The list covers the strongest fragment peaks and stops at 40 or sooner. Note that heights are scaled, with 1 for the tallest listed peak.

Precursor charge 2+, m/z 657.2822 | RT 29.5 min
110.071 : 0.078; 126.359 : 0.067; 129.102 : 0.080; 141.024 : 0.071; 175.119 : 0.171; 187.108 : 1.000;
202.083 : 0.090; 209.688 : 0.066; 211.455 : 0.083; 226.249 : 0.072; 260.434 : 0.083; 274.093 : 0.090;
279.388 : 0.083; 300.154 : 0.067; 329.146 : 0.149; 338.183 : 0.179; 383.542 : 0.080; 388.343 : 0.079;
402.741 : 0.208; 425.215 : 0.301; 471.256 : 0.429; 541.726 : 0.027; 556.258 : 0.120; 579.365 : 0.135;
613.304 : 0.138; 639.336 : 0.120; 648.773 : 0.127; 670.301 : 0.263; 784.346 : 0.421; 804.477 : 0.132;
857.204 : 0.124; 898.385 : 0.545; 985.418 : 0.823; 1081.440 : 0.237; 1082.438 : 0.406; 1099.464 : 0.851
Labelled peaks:
ion	m/z
y1	175.12
y2	338.18
y3	425.22
y4	556.26
y5	670.30
y6	784.35
y7	898.39
y8	985.42
y9	1099.46
b3	329.15
y9-H2O	1081.44
y9-NH3	1082.44
y9-NH3++	541.73
a2	187.11
precursor-NH3++	648.77
int. NS	202.08
First choice: DVNSNNNMSYR
ID confidence: high
PTMs: none; Chemical formula: C51H80N18O21S; Precursor error: +2.5 ppm; Explained intensity: 71%; From protein: Activating transcription factor 7-interacting protein 1 (ATF7IP, Q6VMQ6); Order not shown by the fragments: D1-V2

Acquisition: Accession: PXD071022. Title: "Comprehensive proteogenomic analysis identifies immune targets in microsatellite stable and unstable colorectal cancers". Taxonomy: Homo sapiens. Experimental condition: material: primary tumor tissue (colon); clinical group: colorectal adenocarcinoma; extract: HLA class I peptides (W6/32 immunoprecipitation). Data were acquired on peptides that had not been treated with a protease. The spectra were recorded on Orbitrap Ascend.